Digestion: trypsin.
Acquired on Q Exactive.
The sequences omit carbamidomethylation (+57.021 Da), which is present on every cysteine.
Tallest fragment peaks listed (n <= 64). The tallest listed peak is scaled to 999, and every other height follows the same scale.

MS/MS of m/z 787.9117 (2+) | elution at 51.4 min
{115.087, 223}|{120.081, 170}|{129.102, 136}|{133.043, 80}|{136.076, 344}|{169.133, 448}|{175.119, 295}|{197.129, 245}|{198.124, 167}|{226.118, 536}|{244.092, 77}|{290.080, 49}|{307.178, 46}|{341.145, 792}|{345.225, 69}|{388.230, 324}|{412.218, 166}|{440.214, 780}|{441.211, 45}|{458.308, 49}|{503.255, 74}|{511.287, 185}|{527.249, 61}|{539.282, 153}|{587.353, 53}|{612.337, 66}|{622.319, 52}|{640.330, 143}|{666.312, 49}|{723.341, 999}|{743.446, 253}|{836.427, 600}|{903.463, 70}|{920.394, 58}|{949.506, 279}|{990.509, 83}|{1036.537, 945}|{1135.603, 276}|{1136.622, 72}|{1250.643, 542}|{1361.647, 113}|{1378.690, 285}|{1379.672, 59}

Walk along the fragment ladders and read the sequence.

The precursor's neutral mass is 1573.809 Da, given m/z 787.9117 and charge 2+.

y series from the C-terminal end, starting value H2O + H+ (19.018):
y1 175.119: +156.101 = R
y3 388.230: +213.111 = a gap consistent with G + R, or N + V
y4 503.255: +115.025 = D
y5 666.312: +163.057 = Y
y6 723.341: +57.029 = G
y7 836.427: +113.086 = L/I
y8 949.506: +113.079 = L/I
y9 1036.537: +87.031 = S
y10 1135.603: +99.066 = V
y11 1250.643: +115.040 = D
y12 1378.690: +128.047 = Q
Step from the last y ion to MH+: 196.13 = a gap consistent with P + V

b ions read from the N-terminal end; the starting point is a proton (1.007):
b2 197.129: +196.122 = a gap consistent with P + V
b4 440.214: +243.085 = a gap consistent with D + Q, or E + N, or G + W
b5 539.282: +99.068 = V

Sequence with mass gaps: [gap 196.122]QDVSLLGYD[gap 213.111]R. Read L as L or I.

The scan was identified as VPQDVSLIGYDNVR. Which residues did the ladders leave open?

196.122 = VP (calculated 196.121)
213.111 = NV (calculated 213.111)
Peptide mass: 1573.810 Da (calculated).

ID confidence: near certain
Peak identities: 175.119: y1; 388.230: y3; 503.255: y4; 666.312: y5; 723.341: y6; 836.427: y7; 949.506: y8; 1036.537: y9; 1135.603: y10; 1250.643: y11; 1378.690: y12; 197.129: b2; 440.214: b4; 539.282: b5; 1361.647: y12-NH3; 307.178: b3-H2O; 169.133: a2; 412.218: a4; 511.287: a5; 198.124: PQ-CO internal; 226.118: PQ internal; 244.092: QD internal; 341.145: PQD internal; 527.249: PQDVS internal; 640.330: PQDVSL internal; 136.076: immonium Y
Likely co-fragmented peptide: KVEDEDFGYCESCGVEIGIR, 3+, precursor 788.01. Ions: 345.225: y3; 458.308: y4; 587.353: y5; 920.394: b8; 990.509: y9